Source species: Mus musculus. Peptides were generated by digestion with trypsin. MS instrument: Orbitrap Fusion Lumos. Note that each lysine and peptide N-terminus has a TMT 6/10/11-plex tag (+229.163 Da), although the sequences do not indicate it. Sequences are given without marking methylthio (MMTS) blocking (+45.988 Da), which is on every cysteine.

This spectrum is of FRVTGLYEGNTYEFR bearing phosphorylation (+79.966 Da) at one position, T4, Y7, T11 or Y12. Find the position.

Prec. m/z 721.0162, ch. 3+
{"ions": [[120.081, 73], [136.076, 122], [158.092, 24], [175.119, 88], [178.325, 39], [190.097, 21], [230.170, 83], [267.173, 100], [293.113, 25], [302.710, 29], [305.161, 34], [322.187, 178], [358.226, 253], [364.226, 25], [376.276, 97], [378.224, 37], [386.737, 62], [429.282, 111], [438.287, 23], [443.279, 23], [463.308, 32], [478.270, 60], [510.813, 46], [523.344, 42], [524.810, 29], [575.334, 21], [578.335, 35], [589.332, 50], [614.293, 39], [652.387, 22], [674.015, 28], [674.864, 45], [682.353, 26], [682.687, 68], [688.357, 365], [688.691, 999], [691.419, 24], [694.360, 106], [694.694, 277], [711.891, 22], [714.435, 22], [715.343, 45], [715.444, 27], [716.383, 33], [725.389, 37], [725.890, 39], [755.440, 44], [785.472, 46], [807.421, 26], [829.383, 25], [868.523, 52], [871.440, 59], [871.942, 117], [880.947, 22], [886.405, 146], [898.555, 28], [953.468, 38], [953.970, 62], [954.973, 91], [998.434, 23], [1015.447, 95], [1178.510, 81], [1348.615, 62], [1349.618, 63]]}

Modification at T4 explains y9 at 1178.510 and y11 at 1348.615; modification at Y7 does not. A modification at T4 accounts for y7 at 886.405, y8 at 1015.447 and y9 at 1178.510, whereas one at T11 does not. y7 at 886.405, y8 at 1015.447 and y9 at 1178.510: consistent with T4, not with Y12. The site is T4, and the peptide is written FRVT[Phospho]GLYEGNTYEFR.

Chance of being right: 0.99
Identified fragments:
* 688.357 = p-H3PO4(3+)
* 358.226 = b4-H3PO4(2+)
* 322.187 = y2
* 886.405 = y7
* 136.076 = imm. Y
* 871.942 = b13-H3PO4(2+) isotope
* 267.173 = b2(2+)
* 1015.447 = y8
* 175.119 = y1
* 230.170 = cleaved tag
* 1178.510 = y9
* 120.081 = imm. F
* 1349.618 = y11 isotope
* 1348.615 = y11
* 386.737 = b5-H3PO4(2+)
* 871.440 = b13-H3PO4(2+)
* 589.332 = b8-H3PO4(2+)
* 674.864 = b10-H3PO4(2+)
* 715.343 = y5
* 614.293 = y4
* 725.890 = b11-H3PO4(2+) isotope
* 725.389 = b11-H3PO4(2+)
* 305.161 = y2-NH3
* 524.810 = b7-H3PO4(2+)
* 715.444 = b4-H3PO4
* 293.113 = internal YE
* 829.383 = y6
* 158.092 = y1-NH3
* 443.279 = b6-H3PO4(2+)